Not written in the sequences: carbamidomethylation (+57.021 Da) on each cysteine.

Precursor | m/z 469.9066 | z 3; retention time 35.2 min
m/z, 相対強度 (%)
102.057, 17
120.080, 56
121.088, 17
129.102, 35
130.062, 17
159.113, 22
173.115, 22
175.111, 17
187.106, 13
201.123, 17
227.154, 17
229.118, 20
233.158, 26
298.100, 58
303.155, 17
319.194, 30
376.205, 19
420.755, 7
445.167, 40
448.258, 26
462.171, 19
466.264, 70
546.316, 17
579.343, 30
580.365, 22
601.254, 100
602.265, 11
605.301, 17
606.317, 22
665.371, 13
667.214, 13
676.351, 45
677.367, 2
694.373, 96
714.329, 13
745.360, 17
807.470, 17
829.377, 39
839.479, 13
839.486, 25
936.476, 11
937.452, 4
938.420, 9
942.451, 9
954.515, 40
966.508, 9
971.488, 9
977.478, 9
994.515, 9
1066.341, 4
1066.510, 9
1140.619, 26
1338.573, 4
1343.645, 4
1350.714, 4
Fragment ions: 120.080: immonium F, 129.102: y1-H2O, 201.123: y2-NH3, 229.118: int ID, 298.100: b2, 319.194: y3, 445.167: b3, 448.258: y4-H2O, 466.264: y4, 579.343: y5, 601.254: b5, 694.373: y6, 714.329: b6, 807.470: y7, 829.377: b7, 942.451: b8
Peptide candidates:
  CHFVGIDIFTAK (prob. 99%)
Molecular formula: C65H98N16O17S
Monoisotopic mass: 1406.7017 Da
Share of listed intensity explained: 52%
Bond coverage: 7 of 11
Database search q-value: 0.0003
Protein's organism: Cucumis melo
Precursor neutral mass: 1406.698 Da
Stretches of unproven order: C1-H2, V4-G5, T10-K12

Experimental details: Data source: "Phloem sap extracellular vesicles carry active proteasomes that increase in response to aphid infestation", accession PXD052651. The biological source of the sample is Cucumis melo var. momordica. Recorded for this sample: material: phloem sap extracellular vesicles. The protease used was trypsin. Spectra were acquired on TripleTOF 5600.